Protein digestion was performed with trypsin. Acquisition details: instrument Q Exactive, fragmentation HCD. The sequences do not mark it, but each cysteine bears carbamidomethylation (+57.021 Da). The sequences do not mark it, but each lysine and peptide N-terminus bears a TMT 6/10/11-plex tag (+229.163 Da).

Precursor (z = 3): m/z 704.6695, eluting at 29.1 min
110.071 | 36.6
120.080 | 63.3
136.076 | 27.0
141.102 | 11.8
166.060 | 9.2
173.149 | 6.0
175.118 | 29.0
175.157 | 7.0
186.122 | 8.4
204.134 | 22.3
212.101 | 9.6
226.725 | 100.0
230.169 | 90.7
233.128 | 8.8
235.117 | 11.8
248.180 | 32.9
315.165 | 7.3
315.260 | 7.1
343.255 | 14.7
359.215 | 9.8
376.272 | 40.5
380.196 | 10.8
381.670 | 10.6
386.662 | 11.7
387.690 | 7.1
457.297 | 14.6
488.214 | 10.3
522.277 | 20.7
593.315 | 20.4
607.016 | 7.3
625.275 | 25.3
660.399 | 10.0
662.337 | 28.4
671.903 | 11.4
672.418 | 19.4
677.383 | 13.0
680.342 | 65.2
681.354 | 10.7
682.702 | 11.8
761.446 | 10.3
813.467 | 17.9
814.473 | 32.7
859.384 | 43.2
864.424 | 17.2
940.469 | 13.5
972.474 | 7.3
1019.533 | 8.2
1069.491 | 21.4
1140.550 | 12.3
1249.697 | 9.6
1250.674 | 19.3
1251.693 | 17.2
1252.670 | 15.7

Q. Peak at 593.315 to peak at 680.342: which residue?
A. Spacing 87.027 -> serine (S), residue mass 87.032.

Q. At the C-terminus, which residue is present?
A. The residue is arginine (R).

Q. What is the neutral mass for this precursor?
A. First m/z − 1.00728, then × 3: 2110.987 Da.

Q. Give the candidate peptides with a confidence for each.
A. EYASPYEALPHGFMDR
How sure: 0.99

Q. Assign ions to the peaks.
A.
* 175.118 = y1+
* 625.275 = y5+
* 381.670 = y6++
* 859.384 = y7+
* 972.474 = y8+
* 359.215 = b1+
* 522.277 = b2+
* 593.315 = b3+
* 680.342 = b4+
* 940.469 = b6+
* 1069.491 = b7+
* 1140.550 = b8+
* 662.337 = b4-H2O+
* 110.071 = immonium H
* 120.080 = immonium F
* 136.076 = immonium Y
* 230.169 = tag ion
* 681.354 = b4+ iso1

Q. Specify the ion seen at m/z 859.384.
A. Ion: y7+. m/z: 859.384. Corresponds to the last 7 residues (PHGFMDR), charge 1+.

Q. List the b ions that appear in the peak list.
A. b1, b2, b3, b4, b6, b7 and b8.